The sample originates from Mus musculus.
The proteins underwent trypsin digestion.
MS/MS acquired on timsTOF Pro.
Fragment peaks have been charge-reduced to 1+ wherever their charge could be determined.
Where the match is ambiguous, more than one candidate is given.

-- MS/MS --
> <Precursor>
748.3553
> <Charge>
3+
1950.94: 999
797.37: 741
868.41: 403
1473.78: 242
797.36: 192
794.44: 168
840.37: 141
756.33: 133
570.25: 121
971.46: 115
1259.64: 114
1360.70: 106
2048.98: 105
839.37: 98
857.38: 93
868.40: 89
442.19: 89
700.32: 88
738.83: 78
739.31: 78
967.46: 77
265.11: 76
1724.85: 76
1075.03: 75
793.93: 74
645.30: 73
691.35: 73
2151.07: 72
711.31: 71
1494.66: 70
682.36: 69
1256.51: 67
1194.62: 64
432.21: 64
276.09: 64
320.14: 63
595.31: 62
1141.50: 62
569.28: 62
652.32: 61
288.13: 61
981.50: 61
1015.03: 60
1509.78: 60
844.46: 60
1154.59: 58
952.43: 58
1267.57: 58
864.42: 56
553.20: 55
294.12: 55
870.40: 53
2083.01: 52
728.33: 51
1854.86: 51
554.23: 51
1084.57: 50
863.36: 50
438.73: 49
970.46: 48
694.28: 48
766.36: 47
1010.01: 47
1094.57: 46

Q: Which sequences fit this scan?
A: YEPETNQWTLIAPMHEQR
Chance of being right: 99%

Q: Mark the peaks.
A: 432.21 [y3], 569.28 [y4], 700.32 [y5], 797.37 [y6], 868.41 [y7], 981.50 [y8], 1094.57 [y9], 691.35 [y11^2+], 1509.78 [y12], 1724.85 [y14], 1950.94 [y16], 682.36 [y11-18^2+], 967.46 [y16-17^2+], 265.11 [a2], 570.25 [internal-PETNQ], 756.33 [internal-PETNQW]

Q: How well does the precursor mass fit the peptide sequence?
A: Taking 748.3565 as the calculated m/z, the error equals -1.6 ppm.

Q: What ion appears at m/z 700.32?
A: Assignment for m/z 700.32: y5, i.e. the last 5 residues (MHEQR), charge 1+.

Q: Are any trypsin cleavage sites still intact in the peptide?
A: Zero.